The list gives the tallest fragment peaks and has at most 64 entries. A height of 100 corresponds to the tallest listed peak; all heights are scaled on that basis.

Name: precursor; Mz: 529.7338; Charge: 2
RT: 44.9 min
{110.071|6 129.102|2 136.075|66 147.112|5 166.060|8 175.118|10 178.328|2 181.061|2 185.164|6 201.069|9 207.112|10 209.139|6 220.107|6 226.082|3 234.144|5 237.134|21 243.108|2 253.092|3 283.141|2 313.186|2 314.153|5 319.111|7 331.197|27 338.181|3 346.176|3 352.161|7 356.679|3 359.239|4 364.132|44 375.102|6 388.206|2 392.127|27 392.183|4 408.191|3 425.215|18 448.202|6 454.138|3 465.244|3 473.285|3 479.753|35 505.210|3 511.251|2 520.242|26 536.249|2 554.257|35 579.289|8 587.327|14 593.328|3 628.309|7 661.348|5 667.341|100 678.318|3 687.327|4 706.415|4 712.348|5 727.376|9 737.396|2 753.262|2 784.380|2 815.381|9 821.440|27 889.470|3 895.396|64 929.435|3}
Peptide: YC[Nethylmaleimide]LESYR (confidence 99%)
PTMs: N-ethylmaleimide on C2
Calculated monoisotopic mass: 1057.4539 Da
Error: -0.8 ppm
Share of listed intensity explained: 52%
Bond coverage: 6 of 6
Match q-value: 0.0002
Order not shown by the fragments: none
What each peak is: 136.075 immonium Y, 175.118 y1, 338.181 y2, 364.132 a2, 392.127 b2, 408.191 y3-NH3, 425.215 y3, 448.202 y6++, 505.210 b3, 536.249 y4-H2O, 554.257 y4, 667.341 y5, 895.396 y6

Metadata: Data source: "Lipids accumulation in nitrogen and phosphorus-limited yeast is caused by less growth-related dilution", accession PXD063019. Species in the dataset: Yarrowia lipolytica and Rhodotorula toruloides. Recorded for this sample: strain: IFO0880; material: cells; method: label-free data-dependent acquisition, Orbitrap Fusion Lumos. Proteolytic enzyme: trypsin. Fragmentation type: HCD.